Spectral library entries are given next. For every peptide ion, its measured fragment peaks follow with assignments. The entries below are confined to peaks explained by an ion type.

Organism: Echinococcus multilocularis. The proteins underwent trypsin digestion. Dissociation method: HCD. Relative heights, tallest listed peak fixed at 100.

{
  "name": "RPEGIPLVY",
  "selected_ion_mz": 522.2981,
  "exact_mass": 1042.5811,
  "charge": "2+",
  "peaks": [[86.097, 100, "imm. L/I"], [136.076, 28, "imm. Y"], [182.081, 23, "y1+"], [183.150, 5, "internal IP-CO"], [211.144, 6, "internal IP"], [281.150, 7, "y2+"], [325.684, 5, "b6++"], [525.312, 6, "a5+"], [553.309, 28, "b5+"], [735.451, 26, "a7+"], [763.446, 39, "b7+"], [834.520, 14, "a8+"], [862.515, 6, "b8+"]]
}
How sure: 99%